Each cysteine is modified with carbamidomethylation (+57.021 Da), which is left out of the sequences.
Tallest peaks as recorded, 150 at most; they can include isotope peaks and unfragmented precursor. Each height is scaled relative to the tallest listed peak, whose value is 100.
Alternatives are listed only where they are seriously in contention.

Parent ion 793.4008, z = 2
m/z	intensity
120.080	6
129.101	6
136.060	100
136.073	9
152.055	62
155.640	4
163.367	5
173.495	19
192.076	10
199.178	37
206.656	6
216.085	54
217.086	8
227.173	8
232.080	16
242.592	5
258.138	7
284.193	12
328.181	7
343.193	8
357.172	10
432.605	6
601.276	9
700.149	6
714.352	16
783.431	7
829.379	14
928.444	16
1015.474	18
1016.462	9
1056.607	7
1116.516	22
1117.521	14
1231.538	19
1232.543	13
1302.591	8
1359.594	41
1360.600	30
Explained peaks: y3 = 343.193; y5 = 601.276; y6 = 714.352; y7 = 829.379; y8 = 928.444; y9 = 1015.474; y10 = 1116.516; y11 = 1231.538; y12 = 1302.591; y13 = 1359.594; b2 = 227.173; b3 = 284.193; a2 = 199.178; int VDL = 328.181; int LGAD = 357.172; y9 isotope = 1016.462; y10 isotope = 1117.521; y11 isotope = 1232.543; y13 isotope = 1360.600
Plausible peptides:
* ILGADTSVDLEETGR(+10.01), confident, 99%
PTMs: a heavy SILAC label on R15
Elemental formula: C59[13C]6H110N14[15N]4O27
Matched intensity: 47%
Protein: ATP synthase F(1) complex subunit alpha, mitochondrial (ATP5F1A, P25705)
Location: 59-73
Precursor neutral mass: 1584.787 Da
Stretches of unproven order: T13-R15

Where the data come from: The sample originates from Homo sapiens. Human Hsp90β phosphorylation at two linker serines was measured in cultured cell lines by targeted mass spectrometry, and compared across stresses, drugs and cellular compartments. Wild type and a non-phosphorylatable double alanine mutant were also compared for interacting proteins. Tandem mass spectra were obtained on Orbitrap Fusion.